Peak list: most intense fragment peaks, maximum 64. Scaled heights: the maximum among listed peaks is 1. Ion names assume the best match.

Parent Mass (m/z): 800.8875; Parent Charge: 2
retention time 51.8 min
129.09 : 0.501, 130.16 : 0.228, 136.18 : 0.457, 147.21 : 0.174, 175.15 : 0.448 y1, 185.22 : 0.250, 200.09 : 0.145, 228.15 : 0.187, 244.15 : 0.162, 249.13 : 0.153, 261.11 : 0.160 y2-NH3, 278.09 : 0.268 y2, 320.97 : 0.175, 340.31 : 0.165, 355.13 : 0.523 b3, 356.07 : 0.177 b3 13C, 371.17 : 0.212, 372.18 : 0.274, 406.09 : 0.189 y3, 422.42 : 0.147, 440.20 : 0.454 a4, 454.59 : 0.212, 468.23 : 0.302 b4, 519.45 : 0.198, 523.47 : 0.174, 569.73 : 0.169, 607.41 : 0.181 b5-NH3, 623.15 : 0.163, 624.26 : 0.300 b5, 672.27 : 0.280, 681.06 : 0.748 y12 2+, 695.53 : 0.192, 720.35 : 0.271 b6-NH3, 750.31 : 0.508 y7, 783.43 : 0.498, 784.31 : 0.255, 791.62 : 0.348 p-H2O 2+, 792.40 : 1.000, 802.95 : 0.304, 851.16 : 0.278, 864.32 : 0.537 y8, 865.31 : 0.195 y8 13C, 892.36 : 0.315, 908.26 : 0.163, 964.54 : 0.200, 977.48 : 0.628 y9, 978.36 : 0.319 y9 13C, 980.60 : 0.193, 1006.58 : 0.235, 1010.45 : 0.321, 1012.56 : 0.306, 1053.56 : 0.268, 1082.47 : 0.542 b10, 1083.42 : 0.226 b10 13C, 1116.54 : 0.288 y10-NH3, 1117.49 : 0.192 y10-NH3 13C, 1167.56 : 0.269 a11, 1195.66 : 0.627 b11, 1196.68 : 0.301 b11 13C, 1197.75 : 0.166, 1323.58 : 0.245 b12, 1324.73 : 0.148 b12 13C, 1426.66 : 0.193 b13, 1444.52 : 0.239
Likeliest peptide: [Gln->pyro-Glu]-QENIRINGCAIQCR
Conf.: high
Formula: C64H109N23O21S2 | Monoisotopic mass: 1599.7610 Da | Intensity explained: 51% | Neutral mass: 1599.760 Da | Residues whose order the peaks leave open: Q1-E2, G8-A10

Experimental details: Origin (species): Xenopus laevis. Proteins were cut into peptides with trypsin. Run on Orbitrap Fusion, fragmented with HCD. MS2 resolution: low (0.5 m/z tolerance).